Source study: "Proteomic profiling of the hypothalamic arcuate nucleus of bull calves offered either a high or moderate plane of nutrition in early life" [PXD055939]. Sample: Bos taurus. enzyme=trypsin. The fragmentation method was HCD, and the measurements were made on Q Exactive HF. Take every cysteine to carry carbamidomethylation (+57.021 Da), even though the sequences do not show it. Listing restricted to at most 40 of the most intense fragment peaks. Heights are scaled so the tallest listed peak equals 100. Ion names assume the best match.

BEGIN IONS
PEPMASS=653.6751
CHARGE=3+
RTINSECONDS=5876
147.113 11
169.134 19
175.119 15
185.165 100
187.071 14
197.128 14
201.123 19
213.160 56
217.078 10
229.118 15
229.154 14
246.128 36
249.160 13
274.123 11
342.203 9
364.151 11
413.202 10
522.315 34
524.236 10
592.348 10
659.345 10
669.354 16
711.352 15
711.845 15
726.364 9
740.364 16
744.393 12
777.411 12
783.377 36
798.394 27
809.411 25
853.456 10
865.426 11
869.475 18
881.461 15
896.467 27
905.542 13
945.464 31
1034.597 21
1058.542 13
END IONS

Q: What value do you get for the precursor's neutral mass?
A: That works out to 1958.003 Da: (m/z − 1.00728) × 3.

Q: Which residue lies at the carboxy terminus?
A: R = arginine.

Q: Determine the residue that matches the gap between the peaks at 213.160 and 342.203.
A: Delta = 129.043; match: glutamate (E) (residue mass 129.043).

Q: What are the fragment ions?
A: 175.119 is y1+ +R, 522.315 is y4+ +PHI, 669.354 is y5+ +M[+15.9949], 798.394 is y6+ +E, 945.464 is y7+ +F, 1058.542 is y8+ +L, 711.352 is y11++ +TDF, 809.411 is y13++ +PV, 213.160 is b2+ +LV, 342.203 is b3+ +E, 881.461 is y7-CH4SO+, 777.411 is y13-CH4SO++, 865.426 is y14-NH3++, 185.165 is a2+, 169.134 is internal PV-CO, 197.128 is internal PV, 201.123 is internal VT, 229.118 is internal VE, 364.151 is internal TDF, 413.202 is internal PVTD

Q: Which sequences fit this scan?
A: LVEPVTDFLFEM[+15.9949]PHIR [firm, 99%]